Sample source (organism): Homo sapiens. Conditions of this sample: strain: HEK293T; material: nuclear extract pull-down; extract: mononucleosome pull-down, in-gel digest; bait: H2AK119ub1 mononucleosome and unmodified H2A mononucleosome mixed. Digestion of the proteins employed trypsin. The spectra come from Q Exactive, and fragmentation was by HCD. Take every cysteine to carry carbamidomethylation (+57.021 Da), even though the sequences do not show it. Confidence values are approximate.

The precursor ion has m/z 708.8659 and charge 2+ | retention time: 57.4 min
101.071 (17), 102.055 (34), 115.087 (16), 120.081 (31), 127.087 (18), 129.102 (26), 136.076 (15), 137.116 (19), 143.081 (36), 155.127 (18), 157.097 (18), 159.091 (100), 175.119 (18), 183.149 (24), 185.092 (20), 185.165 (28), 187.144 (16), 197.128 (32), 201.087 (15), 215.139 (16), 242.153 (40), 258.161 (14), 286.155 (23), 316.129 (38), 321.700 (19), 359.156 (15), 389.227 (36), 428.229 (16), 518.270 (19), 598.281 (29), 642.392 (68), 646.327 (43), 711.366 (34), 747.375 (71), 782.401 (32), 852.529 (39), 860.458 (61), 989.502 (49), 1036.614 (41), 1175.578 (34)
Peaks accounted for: {"y1 +K(+8)": 155.127, "y3 +FS": 389.227, "y4 +E": 518.270, "y6 +GA": 646.327, "y7 +T": 747.375, "y8 +I": 860.458, "y9 +E": 989.502, "b2 +AA": 143.081, "b3 +V": 242.153, "b4 +W": 428.229, "b11": 1175.578, "y1-18": 137.116, "a2": 115.087, "int. IT-28": 187.144, "int. IT-18": 197.128, "int. AE": 201.087, "int. IT": 215.139, "int. VW-28": 258.161, "int. VW": 286.155, "int. WE": 316.129, "int. TGAE": 359.156, "immonium E": 102.055, "immonium F": 120.081, "immonium W": 159.091}
Best candidate: AAVWEITGAEFSK(+8)
Match confidence: almost certain
Also possible: none
Modifications: a heavy SILAC label on K13
Formula: C59[13C]6H97N13[15N]2O20
Calculated mass: 1415.7176 Da
Share of listed intensity explained: 64%
Precursor neutral mass: 1415.717 Da
Order not fixed by the main ion series: G8-A9